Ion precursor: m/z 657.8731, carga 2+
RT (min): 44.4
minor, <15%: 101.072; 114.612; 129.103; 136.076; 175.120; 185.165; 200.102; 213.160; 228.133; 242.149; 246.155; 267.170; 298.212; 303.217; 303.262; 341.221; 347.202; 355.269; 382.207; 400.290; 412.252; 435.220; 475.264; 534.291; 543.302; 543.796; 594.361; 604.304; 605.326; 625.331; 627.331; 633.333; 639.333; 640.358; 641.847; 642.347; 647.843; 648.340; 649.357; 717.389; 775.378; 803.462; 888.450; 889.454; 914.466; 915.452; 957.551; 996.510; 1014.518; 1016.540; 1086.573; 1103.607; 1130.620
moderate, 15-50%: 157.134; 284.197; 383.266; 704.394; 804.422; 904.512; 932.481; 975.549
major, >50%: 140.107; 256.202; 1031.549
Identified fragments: 175.12 y1 | 246.16 y2 | 347.20 y3 | 475.26 y4 | 604.30 y5 | 717.39 y6 | 804.42 y7 | 932.48 y8 | 1031.55 y9 | 1130.62 y10 | 284.20 b2 | 383.27 b3 | 914.47 y8-H2O | 915.45 y8-NH3 | 1014.52 y9-NH3 | 267.17 b2-NH3 | 157.13 a1 | 256.20 a2 | 355.27 a3 | 649.36 p-NH3++ | 228.13 int(VQ) | 101.07 Q immonium
Plausible peptides: {"K(prop)VVQSLEQTAR": 0.90}
PTMs: propionylation on K1 | Formula: C56H99N17O19 | Theoretical neutral mass: 1313.7303 Da | Precursor mass error: +1.0 ppm | Intensity explained: 61% | Bond coverage: 10 of 10 | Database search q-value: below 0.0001 | Source protein: Translin (TSN, Q15631) | Protein's organism: Homo sapiens | Observed mass: 1313.732 Da

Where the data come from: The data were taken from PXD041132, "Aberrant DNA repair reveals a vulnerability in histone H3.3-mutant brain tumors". The sample comes from Homo sapiens. Experimental condition: strain: U2OS; material: cells (histone gel bands from total extract). Digestion of the proteins employed trypsin. Instrument = Q Exactive HF; fragmentation = HCD.